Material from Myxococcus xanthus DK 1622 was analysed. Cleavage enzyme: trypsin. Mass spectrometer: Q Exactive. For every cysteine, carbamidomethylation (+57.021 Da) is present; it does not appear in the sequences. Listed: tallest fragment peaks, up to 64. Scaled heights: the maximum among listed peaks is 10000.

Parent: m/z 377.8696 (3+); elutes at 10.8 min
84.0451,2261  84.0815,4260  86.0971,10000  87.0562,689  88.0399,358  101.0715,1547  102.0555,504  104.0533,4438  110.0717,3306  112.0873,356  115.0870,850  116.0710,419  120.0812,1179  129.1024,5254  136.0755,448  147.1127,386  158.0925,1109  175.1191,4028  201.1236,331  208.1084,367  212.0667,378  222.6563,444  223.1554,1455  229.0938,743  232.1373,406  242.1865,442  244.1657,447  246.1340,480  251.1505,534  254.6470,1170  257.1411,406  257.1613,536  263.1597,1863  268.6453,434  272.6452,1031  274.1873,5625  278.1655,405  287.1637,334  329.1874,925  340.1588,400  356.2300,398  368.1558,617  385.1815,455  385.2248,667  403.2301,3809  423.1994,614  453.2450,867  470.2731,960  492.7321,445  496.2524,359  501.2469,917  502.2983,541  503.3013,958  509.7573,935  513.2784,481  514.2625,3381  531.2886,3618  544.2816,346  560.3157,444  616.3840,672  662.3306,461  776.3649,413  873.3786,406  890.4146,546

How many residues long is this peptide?
9 residues.

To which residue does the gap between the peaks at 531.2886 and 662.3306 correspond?
Taking the difference yields 131.0420, in agreement with methionine (M), residue mass 131.0405.

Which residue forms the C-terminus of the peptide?
Residue: arginine (R).

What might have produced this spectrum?
LKNNMQEVR (99%)

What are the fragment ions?
y1 (175.12), y2 (274.19), y3 (403.23), y4 (531.29), y5 (662.33), y6 (776.36), y7 (890.41), y8++ (509.76), b2 (242.19), b3 (356.23), b4 (470.27), y1-NH3 (158.09), y2-NH3 (257.16), y4-H2O (513.28), y4-NH3 (514.26), y4-H2O++ (257.14), y8-NH3++ (501.25), b4-NH3 (453.25), internal NN (229.09), immonium E-H2O (84.05), immonium K-NH3 (84.08), immonium L/I (86.10), immonium N (87.06), immonium Q (101.07), immonium E (102.06), immonium M (104.05), immonium R-NH3 (112.09)

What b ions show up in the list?
b2, b3 and b4.

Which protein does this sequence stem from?
Glutamine--fructose-6-phosphate aminotransferase [isomerizing] (glmS, Q1DF02), residues 557 to 565.